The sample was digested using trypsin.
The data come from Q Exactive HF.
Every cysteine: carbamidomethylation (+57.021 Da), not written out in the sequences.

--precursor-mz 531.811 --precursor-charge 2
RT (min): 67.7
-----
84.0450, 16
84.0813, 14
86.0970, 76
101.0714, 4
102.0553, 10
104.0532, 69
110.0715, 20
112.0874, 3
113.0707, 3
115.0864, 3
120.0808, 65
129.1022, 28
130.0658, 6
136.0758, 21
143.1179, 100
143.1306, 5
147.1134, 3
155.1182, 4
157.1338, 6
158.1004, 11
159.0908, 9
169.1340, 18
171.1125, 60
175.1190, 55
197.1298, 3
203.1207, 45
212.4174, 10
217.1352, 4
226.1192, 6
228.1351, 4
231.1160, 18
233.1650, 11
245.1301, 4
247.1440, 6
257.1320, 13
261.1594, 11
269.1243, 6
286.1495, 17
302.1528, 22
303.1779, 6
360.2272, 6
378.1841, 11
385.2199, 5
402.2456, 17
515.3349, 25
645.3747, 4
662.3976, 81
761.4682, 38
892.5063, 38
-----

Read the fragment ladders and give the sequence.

The neutral mass is 1061.607 Da for the 2+ precursor at m/z 531.811.

y ions, from the C-terminus, starting at water plus a proton (19.018):
y1 175.1190: +156.1012 = R
y2 303.1779: +128.0589 = Q
y3 402.2456: +99.0677 = V
y4 515.3349: +113.0893 = L/I
y5 662.3976: +147.0627 = F
y6 761.4682: +99.0706 = V
y7 892.5063: +131.0381 = M
What remains between the final y ion and the whole peptide (MH+)? 170.11 = a gap consistent with A + V, or G + L/I

b ladder, read from the N-terminal end, beginning with a proton (1.007):
b2 171.1125: +170.1052 = a gap consistent with A + V, or G + L/I
b3 302.1528: +131.0403 = M

These singly charged ions give only part of the sequence: <170.1052>MVFLVQR. Read L as L or I.

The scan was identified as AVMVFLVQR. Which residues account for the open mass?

170.1052 = AV (calculated 170.106)
Calculated mass 1061.606 Da; observed 1061.607 Da.

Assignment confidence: 0.99
Assignments: [(84.0450, "Q-17 immonium"), (86.0970, "L/I immonium"), (101.0714, "Q immonium"), (104.0532, "M immonium"), (112.0874, "R-17 immonium"), (120.0808, "F immonium"), (143.1179, "a2"), (171.1125, "b2"), (175.1190, "y1"), (203.1207, "int VM-28"), (228.1351, "int VQ"), (231.1160, "int VM"), (233.1650, "int FL-28"), (247.1440, "int VF"), (261.1594, "int FL"), (286.1495, "y2-17"), (302.1528, "b3"), (303.1779, "y2"), (360.2272, "int VFL"), (378.1841, "int MVF"), (385.2199, "y3-17"), (402.2456, "y3"), (515.3349, "y4"), (645.3747, "y5-17"), (662.3976, "y5"), (761.4682, "y6"), (892.5063, "y7")]